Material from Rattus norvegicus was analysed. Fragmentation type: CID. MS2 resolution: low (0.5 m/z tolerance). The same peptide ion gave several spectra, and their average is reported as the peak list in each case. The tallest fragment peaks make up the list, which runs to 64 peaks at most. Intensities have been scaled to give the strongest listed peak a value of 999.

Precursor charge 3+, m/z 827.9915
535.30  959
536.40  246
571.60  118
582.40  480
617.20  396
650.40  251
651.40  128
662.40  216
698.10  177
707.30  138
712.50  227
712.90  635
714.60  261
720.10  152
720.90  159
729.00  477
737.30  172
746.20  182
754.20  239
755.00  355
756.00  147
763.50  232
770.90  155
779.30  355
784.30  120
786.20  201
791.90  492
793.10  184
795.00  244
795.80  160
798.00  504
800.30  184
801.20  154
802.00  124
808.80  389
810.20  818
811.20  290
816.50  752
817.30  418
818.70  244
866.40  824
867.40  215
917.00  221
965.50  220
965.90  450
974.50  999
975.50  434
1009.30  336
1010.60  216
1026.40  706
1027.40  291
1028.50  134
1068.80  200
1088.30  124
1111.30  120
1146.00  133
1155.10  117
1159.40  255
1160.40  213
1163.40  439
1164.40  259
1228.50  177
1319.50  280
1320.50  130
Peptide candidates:
1) C(cam)GEVRNEENAC(cam)HC(cam)SEDC(cam)LSR	very high
Mods: carbamidomethylation on C1, carbamidomethylation on C11, carbamidomethylation on C13 and carbamidomethylation on C17
Calculated monoisotopic mass: 2480.9526 Da
Intensity explained: 50%
Species: Rattus norvegicus
Peak assignments:
535.30 y4
536.40 y4 iso1
582.40 y9^2
650.40 y5
651.40 y5 iso1
662.40 y10^2
698.10 y11^2
712.90 y17^3
729.00 b12^2
755.00 y12^2
779.30 y6
808.80 b13^2
866.40 y7
867.40 y7 iso1
917.00 b15^2
965.50 b16-H2O^2
974.50 b16^2 or b8
1026.40 y8
1027.40 y8 iso1
1159.40 b10
1160.40 b10 iso1
1163.40 y9
1164.40 y9 iso1
1319.50 b11
1320.50 b11 iso1